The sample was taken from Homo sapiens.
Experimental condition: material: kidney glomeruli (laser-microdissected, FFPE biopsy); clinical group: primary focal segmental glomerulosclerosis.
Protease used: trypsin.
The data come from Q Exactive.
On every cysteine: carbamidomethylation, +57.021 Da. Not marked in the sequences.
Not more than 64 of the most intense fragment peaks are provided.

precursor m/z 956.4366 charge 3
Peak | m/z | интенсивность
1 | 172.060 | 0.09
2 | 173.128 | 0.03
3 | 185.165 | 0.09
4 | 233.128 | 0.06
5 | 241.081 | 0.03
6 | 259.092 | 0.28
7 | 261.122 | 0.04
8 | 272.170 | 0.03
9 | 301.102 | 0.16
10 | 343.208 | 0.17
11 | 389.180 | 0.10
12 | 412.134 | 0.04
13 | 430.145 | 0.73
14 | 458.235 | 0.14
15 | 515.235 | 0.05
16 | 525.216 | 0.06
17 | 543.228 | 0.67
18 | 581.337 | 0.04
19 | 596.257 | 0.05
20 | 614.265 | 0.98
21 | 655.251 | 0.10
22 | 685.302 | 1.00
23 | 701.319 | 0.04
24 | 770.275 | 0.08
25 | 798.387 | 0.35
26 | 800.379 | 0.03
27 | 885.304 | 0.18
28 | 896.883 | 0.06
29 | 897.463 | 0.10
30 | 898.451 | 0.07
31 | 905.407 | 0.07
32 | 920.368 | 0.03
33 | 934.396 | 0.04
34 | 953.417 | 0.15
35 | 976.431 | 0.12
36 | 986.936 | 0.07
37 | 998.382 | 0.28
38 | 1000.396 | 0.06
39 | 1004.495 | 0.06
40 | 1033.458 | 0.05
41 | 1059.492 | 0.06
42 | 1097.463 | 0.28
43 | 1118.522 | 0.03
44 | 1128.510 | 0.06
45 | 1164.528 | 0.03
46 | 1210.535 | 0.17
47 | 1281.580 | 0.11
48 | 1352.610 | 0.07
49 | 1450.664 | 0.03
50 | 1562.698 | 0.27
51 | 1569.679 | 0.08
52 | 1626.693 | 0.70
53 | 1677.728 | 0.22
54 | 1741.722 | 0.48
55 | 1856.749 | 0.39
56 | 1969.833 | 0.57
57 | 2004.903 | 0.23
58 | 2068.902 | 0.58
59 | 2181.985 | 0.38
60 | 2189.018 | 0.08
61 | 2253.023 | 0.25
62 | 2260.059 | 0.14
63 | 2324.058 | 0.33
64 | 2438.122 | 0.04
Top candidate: not identified
Neutral mass: 2866.288 Da